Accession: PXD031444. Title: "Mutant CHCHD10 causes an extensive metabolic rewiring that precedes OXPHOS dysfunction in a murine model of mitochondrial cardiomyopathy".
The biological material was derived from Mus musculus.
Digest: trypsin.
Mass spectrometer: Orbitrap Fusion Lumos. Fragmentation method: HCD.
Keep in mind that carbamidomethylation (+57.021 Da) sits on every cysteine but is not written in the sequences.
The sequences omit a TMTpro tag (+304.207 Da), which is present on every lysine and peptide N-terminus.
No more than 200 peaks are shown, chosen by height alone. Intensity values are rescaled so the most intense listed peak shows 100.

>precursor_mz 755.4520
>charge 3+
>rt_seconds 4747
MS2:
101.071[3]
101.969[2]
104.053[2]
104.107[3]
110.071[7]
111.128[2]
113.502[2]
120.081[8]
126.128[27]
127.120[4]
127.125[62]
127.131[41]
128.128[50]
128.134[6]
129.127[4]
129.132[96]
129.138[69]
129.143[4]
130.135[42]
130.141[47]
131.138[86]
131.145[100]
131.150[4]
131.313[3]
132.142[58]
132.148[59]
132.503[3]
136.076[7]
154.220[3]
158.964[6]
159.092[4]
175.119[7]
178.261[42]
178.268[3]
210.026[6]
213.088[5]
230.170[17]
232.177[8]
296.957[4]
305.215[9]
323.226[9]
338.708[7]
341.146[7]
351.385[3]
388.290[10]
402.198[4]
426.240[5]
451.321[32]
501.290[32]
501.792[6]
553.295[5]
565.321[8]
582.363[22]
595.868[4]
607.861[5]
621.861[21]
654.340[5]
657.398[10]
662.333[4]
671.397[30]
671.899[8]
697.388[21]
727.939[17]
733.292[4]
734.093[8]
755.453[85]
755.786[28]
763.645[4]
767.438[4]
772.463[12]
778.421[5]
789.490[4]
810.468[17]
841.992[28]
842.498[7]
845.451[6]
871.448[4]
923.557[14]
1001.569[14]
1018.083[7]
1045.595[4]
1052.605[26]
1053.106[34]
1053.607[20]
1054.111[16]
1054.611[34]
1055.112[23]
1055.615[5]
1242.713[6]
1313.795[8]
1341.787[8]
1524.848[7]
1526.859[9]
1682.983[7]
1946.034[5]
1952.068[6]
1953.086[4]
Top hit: GTGRIPDQLVILDMK
Confidence: secure
PTMs: only the fixed ones
Precursor error: +5.4 ppm
Share of listed intensity explained: 74%
Backbone bonds with an ion: 10 of 14
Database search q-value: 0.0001
Taxon: Mus musculus
Measured neutral mass: 2263.334 Da
Stretches of unproven order: G1-R4, P6-D7
Ions assigned: 131.15 -> reporter ion, 129.13 -> reporter ion, 131.14 -> reporter ion, 755.45 -> parent^3, 129.14 -> reporter ion, 127.13 -> reporter ion, 132.15 -> reporter ion, 132.14 -> reporter ion, 128.13 -> reporter ion, 130.14 -> reporter ion, 130.14 -> reporter ion, 127.13 -> reporter ion, 451.32 -> y1, 501.29 -> b7^2, 671.40 -> b10^2, 841.99 -> b13^2, 755.79 -> parent^3 M+1, 126.13 -> reporter ion, 582.36 -> y2, 621.86 -> b9^2, 697.39 -> y3, 810.47 -> y4, 727.94 -> b11^2, 1001.57 -> b7, 923.56 -> y5, 772.46 -> b5-NH3, 305.22 -> whole tag, 1313.80 -> a10, 565.32 -> b8^2, 1341.79 -> b10, 671.90 -> b10^2 M+1, 341.15 -> int(PDQ), 338.71 -> b4^2, 1682.98 -> b13, 842.50 -> b13^2 M+1, 501.79 -> b7^2 M+1, 128.13 -> reporter ion, 1242.71 -> b9, 553.30 -> int(PDQLV), 213.09 -> int(PD), 789.49 -> b5, 129.14 -> reporter ion, 127.12 -> reporter ion, 131.15 -> reporter ion, 129.13 -> reporter ion, 101.07 -> immonium Q, 104.05 -> immonium M